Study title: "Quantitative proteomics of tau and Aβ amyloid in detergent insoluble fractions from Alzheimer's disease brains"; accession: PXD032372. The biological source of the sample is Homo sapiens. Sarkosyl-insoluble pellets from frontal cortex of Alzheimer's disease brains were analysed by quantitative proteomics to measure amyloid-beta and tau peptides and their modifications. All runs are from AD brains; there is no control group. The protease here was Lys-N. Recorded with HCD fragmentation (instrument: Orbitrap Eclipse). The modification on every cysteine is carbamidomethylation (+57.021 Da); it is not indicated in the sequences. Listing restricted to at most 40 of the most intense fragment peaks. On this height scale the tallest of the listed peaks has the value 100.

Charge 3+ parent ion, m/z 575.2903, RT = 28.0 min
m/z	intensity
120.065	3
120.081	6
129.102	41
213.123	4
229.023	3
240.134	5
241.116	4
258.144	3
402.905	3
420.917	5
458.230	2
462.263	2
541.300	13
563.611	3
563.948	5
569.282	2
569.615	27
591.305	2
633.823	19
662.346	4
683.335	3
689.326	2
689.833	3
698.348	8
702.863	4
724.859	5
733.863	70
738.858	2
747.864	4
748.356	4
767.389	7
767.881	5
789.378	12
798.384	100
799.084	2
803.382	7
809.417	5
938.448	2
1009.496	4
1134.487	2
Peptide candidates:
* KEAETRAEFAERSVT (very strong)
Monoisotopic mass: 1722.8537 Da; Mass error: -2.7 ppm; Matched intensity: 71%; Bonds covered: 11 of 14; Protein: Tropomyosin alpha-1 chain (TPM1, P09493); Location: 233-247; Taxon: Homo sapiens; Measured neutral mass: 1722.849 Da; Residues the ladder does not order: T5-R6, R12-V14
Fragment matches:
- 120.065: y1
- 120.081: immonium F
- 240.134: b2-H2O
- 241.116: b2-NH3
- 258.144: b2
- 458.230: b4
- 462.263: y4
- 569.282: p-H2O^3
- 569.615: p-NH3^3
- 591.305: y5
- 633.823: y11^2
- 662.346: y6
- 689.833: y12-NH3^2
- 698.348: y12^2
- 724.859: y13-H2O^2
- 733.863: y13^2
- 789.378: y14-H2O^2
- 798.384: y14^2
- 809.417: y7
- 938.448: y8
- 1009.496: y9